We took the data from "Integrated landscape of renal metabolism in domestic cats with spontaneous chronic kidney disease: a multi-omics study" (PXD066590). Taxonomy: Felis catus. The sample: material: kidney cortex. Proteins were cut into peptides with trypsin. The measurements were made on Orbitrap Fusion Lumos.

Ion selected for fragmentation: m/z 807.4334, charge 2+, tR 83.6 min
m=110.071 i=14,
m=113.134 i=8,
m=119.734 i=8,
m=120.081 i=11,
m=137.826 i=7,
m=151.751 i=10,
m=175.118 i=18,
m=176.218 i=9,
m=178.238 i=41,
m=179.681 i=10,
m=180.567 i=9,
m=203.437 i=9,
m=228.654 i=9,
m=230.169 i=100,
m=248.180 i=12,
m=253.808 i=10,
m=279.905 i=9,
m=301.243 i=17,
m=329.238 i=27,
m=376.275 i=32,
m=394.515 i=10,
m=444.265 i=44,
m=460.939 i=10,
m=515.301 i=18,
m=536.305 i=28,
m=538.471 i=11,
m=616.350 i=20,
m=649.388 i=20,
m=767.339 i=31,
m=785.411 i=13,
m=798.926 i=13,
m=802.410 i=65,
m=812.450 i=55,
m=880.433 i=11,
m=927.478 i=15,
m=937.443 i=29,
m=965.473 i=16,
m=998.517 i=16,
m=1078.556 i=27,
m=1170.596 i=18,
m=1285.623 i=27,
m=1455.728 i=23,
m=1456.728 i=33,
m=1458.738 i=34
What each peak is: y_1 +K(+229.16) (376.275) | y_2 +C(+57.02) (536.305) | y_3 +I (649.388) | y_4 +Y (812.450) | y_5 +D (927.478) | y_6 +A (998.517) | y_8 +AT (1170.596) | y_9 +D (1285.623) | b_1 +(+229.16)-V (329.238) | b_2 +D (444.265) | b_3 +A (515.301) | b_4 +T (616.350) | b_6 +AD (802.410) | b_7 +Y (965.473) | b_8 +I (1078.556) | a_1 (301.243) | p-NH3^2+ (798.926) | whole tag (230.169)
Best hit: (+229.16)-VDATADYIC(+57.02)K(+229.16)
Certainty: high, 99%
Competing matches: -
Modified residues: a TMT 6/10/11-plex tag on the N-terminus, carbamidomethylation on C9 and a TMT 6/10/11-plex tag on K10
Theoretical neutral mass: 1612.8536 Da
From protein: ATP-citrate synthase (ACLY, A0ABI8A244)
Taxon: Felis catus
Observed mass: 1612.852 Da